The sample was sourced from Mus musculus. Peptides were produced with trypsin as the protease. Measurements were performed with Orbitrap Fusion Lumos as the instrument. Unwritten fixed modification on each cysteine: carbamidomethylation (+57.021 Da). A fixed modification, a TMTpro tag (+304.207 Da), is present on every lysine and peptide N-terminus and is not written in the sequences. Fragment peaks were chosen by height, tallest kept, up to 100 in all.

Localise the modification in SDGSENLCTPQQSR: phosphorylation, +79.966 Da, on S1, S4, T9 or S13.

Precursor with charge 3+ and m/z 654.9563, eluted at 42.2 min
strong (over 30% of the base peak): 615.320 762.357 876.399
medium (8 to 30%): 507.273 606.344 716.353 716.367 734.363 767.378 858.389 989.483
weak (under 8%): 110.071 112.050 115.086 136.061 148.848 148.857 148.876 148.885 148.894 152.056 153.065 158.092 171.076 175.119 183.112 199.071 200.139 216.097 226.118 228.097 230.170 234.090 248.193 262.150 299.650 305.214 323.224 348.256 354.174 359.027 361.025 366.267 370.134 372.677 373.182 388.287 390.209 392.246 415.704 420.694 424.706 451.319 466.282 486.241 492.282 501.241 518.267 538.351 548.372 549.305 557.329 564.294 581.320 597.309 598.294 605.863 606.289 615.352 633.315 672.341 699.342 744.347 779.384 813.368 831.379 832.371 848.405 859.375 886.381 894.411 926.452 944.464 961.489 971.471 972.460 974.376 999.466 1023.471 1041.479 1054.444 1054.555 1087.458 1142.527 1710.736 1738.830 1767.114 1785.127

When tested against b1 at 392.246, b2 at 507.273 and b3 at 564.294, the placement at S4 holds and the placement at S1 does not. The ion evidence from y6 at 716.367, b6 at 974.376 and b7 at 1087.458 matches a modified S4 and not a modification on T9. Agreement with y4 at 518.267, y5 at 615.320 and y6 at 716.367 is found for S4 but not for S13. S4 bears the modification, and the peptide is SDGS[+79.9663]ENLCTPQQSR.

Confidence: high
Peak assignments: 876.40 (y7), 615.32 (y5), 762.36 (b5-H3PO4), 716.37 (y6), 989.48 (y8), 507.27 (b2), 858.39 (y7-H2O), 633.32 (b4-H3PO4), 175.12 (y1), 518.27 (y4), 598.29 (y5-NH3), 974.38 (b6), 564.29 (b3), 390.21 (y3), 392.25 (b1), 262.15 (y2), 859.38 (y7-NH3), 226.12 (int(PQ)), 305.21 (cleaved tag), 354.17 (int(PQQ)), 373.18 (y3-NH3), 486.24 (y8-H2O²⁺), 501.24 (y4-NH3), 597.31 (y5-H2O), 158.09 (y1-NH3), 299.65 (y5-NH3²⁺), 699.34 (y6-NH3), 1087.46 (b7), 972.46 (y8-NH3), 971.47 (y8-H2O), 216.10 (int(QS))